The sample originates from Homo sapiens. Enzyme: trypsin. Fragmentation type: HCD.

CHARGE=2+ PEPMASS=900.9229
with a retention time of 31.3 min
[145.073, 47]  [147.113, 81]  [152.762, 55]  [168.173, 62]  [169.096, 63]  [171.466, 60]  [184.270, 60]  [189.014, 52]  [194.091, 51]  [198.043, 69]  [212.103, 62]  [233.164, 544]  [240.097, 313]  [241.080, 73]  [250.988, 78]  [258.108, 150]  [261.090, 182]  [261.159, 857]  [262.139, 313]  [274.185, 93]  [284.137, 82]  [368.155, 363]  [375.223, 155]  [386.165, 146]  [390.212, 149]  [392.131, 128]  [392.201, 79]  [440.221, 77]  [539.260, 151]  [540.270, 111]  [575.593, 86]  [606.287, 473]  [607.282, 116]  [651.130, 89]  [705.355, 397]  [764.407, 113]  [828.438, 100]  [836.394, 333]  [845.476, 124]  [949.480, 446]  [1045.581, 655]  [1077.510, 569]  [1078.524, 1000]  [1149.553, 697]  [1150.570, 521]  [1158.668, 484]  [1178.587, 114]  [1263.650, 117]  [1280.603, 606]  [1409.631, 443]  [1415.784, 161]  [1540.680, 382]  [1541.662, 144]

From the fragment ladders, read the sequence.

The precursor sits at m/z 900.9229 with charge 2+, so the neutral mass is 1799.831 Da.

From a start of water plus a proton (19.018), the y ions read from the C-terminal end:
y1 147.113: +128.095 = K
y3 390.212: +243.099 = a gap that may be D + Q, or E + N, or G + W (this step gives no order)
y5 606.287: +216.075 = a gap that may be D + T, or E + S (this step gives no order)
y6 705.355: +99.068 = V
y7 836.394: +131.039 = M
y8 949.480: +113.086 = L/I
y9 1078.524: +129.044 = E
y10 1149.553: +71.029 = A
y11 1280.603: +131.050 = M
y12 1409.631: +129.028 = E
y13 1540.680: +131.049 = M
From the last y ion to the intact peptide (MH+): 260.16 = a gap that may be F + L/I (this step gives no order)

b ladder, read from the N-terminal end, beginning with a proton (1.007):
b2 261.159: +260.152 = a gap that may be F + L/I (this step gives no order)
b3 392.201: +131.042 = M

Reading, N- to C-terminus: (260.152 Da)MEMAELMV(216.075 Da)(243.099 Da)K (unresolved stretches are given as masses). L stands for leucine or isoleucine, which have the same mass.

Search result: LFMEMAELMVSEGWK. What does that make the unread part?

The gap of 260.152 is LF, calculated 260.152.
The gap of 216.075 is SE, calculated 216.075.
The gap of 243.099 is GW, calculated 243.101.
Calculated mass 1799.830 Da; observed 1799.831 Da.

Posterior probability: 99%
Peak identities: 147.113 is y_1; 233.164 is a_2; 261.090 is internal-ME; 261.159 is b_2; 390.212 is y_3; 392.131 is internal-MEM; 392.201 is b_3; 606.287 is y_5; 705.355 is y_6; 836.394 is y_7; 949.480 is y_8; 1078.524 is y_9; 1149.553 is y_10; 1280.603 is y_11; 1409.631 is y_12; 1540.680 is y_13
Probable second peptide in the scan: EQQEQLSLQQTIIDK, 2+, precursor 900.97. Ions: 258.108 is b_2; 262.139 is y_2; 375.223 is y_3; 386.165 is b_3; 845.476 is y_7; 1045.581 is y_9; 1158.668 is y_10